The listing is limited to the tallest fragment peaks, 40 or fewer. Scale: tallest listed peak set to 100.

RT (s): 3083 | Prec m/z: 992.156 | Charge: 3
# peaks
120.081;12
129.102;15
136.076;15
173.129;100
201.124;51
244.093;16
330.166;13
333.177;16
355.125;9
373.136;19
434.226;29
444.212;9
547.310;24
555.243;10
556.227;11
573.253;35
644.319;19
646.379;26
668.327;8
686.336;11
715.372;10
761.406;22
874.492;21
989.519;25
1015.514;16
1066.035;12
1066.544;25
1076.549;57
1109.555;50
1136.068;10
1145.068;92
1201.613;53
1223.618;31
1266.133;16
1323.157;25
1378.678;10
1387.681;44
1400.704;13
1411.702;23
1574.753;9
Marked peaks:
y3 +GEK	333.177
y4 +T	434.226
y5 +L	547.310
y6 +V	646.379
y7 +D	761.406
y8 +L	874.492
y9 +D	989.519
y10 +S	1076.549
y11 +F	1223.618
y13 +ST	1411.702
y14 +Y	1574.753
y18++	1015.514
y19++ +T	1066.035
y20++ +S	1109.555
y21++ +A	1145.068
y22++ +I	1201.613
y23++ +E	1266.133
y24++ +N	1323.157
y25++ +E	1387.681
b2 +TV	201.124
b3 +E	330.166
b4 +N	444.212
b5 +E	573.253
b6 +I	686.336
b12++	644.319
b13 +L	1400.704
y1-H2O	129.102
y21-H2O++	1136.068
y25-H2O++	1378.678
b5-H2O	555.243
b5-NH3	556.227
b6-H2O	668.327
a2	173.129
EN internal	244.093
ENE-H2O internal	355.125
ENE internal	373.136
imm(F)	120.081
imm(Y)	136.076
y19++ iso1	1066.544
Rank 1: TVENEIASTGRELYSTFSDLDVLTGEK (prob. 99%)
Chemical formula: C128H204N32O49
Monoisotopic mass: 2973.4455 Da
Backbone bonds with an ion: 20 of 26
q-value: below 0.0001
Organism: Methanococcus maripaludis
Neutral mass: 2973.446 Da

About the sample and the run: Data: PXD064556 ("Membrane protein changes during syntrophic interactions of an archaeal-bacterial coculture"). The study covers Nitratidesulfovibrio vulgaris str. Hildenborough and Methanococcus maripaludis S2. Sample details: treatment: monoculture; material: whole cells; medium: CCMA medium, anaerobic, 37 °C; time: stationary phase. The digesting enzyme was trypsin. Instrument used: Orbitrap Exploris 480. Fragmentation used: HCD.